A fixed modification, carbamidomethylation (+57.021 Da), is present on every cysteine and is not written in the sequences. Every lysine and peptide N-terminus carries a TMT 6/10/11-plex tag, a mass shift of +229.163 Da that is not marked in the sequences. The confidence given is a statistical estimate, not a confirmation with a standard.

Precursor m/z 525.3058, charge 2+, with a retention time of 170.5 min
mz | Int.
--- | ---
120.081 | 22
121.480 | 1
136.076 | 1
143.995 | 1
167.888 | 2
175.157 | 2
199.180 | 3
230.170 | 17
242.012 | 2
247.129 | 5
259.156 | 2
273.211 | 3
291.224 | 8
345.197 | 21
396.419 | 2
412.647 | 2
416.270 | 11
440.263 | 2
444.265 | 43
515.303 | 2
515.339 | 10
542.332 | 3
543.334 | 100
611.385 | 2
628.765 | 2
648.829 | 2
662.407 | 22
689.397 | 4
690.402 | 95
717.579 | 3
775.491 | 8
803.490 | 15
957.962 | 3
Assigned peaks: y2 = 247.13 | b1 = 345.20 | b2 = 444.27 | b3 = 543.33 | b4 = 690.40 | b5 = 803.49 | a2 = 416.27 | a3 = 515.34 | a4 = 662.41 | a5 = 775.49 | F immonium = 120.08 | intact tag = 230.17
Match: DVVFLLD - 45% / DVVFLID - 45%
The sequence fits with Ile and with Leu.
Observed mass: 1048.597 Da

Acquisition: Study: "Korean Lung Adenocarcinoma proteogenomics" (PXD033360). Taxonomy: Homo sapiens. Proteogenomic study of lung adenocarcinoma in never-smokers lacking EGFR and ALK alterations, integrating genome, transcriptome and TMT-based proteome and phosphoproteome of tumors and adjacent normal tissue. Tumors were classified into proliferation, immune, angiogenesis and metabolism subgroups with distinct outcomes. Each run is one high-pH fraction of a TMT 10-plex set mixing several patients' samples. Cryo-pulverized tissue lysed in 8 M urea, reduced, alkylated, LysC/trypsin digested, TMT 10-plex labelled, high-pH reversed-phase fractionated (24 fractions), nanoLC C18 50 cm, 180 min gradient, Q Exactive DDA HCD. Recorded for this sample: material: lung tissue; clinical group: never-smoker lung adenocarcinoma without EGFR or ALK alteration; extract: tryptic peptides, high-pH reversed-phase fraction, global proteome; fraction: 12. Enzyme: trypsin. Instrument and fragmentation method: Q Exactive, HCD.